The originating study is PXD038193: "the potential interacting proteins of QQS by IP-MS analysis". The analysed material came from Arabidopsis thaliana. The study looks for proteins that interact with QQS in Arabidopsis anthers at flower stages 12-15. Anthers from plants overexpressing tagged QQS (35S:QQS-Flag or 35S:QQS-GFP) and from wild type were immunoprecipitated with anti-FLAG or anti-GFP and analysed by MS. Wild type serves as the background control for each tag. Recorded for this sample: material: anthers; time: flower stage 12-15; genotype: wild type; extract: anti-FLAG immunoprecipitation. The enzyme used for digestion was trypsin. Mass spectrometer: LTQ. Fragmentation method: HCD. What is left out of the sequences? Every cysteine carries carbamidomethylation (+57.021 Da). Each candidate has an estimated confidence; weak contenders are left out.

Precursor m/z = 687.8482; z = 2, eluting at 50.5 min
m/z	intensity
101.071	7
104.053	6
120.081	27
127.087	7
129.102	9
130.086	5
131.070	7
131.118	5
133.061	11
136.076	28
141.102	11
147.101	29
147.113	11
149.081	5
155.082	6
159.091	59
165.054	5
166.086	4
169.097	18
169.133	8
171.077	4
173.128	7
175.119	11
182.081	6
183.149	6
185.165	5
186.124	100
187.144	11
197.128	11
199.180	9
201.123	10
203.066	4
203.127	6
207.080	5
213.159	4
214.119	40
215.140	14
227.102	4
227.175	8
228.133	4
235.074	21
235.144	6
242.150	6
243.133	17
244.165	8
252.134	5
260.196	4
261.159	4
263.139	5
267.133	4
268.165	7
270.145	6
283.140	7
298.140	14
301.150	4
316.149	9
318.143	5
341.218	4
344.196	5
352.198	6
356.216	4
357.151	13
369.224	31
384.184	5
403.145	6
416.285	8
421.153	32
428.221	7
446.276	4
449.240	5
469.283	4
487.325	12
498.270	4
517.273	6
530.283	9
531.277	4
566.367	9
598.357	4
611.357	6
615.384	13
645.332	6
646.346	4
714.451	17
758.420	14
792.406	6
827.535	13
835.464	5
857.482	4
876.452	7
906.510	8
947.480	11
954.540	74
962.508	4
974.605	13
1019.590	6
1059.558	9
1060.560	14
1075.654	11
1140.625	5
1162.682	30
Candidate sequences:
1. M(ox)SWPVFLEPPR (prob. 99%)
Modified residues: oxidation on M1
Calculated mass: 1373.6802 Da
Cleavages seen: 8 of 10
Measured neutral mass: 1373.682 Da
Interpreted peaks: y(1) +R (175.119), y(3) +PP (369.224), y(4) +E (498.270), y(5) +L (611.357), y(6) +F (758.420), y(7) +V (857.482), y(8) +P (954.540), y(9) +W (1140.625), b(2) +M(ox)S (235.074), b(3) +W (421.153), y(3)-NH3 (352.198), b(2)-CH4SO (171.077), b(3)-H2O (403.145), a(2) (207.080), int. PVF (344.196), immonium M (104.053), immonium F (120.081), immonium W (159.091)
Probably co-isolated: NVSTFLVQAGLVK/2 at m/z 688.40, with y(1) (147.113), b(2) (214.119), b(3) (301.150), y(4) (416.285), y(5) (487.325), y(6) (615.384), y(7) (714.451), y(8) (827.535), y(9) (974.605), y(10) (1075.654), y(11) (1162.682)